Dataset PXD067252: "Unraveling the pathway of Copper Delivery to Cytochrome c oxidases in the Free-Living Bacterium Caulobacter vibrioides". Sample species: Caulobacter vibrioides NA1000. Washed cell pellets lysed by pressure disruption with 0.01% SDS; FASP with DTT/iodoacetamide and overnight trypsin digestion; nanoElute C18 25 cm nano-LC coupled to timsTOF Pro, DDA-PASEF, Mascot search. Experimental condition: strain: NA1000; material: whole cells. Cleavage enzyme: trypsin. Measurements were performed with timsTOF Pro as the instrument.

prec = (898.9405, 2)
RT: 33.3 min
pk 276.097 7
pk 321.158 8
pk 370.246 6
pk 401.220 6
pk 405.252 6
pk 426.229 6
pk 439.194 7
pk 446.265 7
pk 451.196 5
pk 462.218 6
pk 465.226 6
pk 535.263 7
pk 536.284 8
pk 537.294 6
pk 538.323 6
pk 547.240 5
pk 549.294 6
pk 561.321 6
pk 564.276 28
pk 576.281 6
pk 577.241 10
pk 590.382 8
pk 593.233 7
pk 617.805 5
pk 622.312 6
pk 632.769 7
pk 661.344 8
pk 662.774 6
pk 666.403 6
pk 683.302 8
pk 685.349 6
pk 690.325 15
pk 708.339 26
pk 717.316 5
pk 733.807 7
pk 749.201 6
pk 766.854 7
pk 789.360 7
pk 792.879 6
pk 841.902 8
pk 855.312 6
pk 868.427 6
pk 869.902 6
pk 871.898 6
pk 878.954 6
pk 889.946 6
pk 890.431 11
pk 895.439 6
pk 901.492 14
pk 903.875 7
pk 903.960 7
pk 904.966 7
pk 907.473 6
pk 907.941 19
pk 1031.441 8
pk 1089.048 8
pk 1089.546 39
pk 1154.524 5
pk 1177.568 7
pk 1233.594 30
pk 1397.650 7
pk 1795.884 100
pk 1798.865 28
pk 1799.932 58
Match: IGVMYGSPETTTGGN(+0.98)ALK (confidence 65%)
Neutral mass: 1795.866 Da
What each peak is: 401.220 [b4], 446.265 [y4], 564.276 [b5], 661.344 [y7], 690.325 [b7-H2O], 708.339 [b7], 889.946 [prec-H2O++], 890.431 [prec-NH3++], 1089.546 [y11], 1233.594 [y13]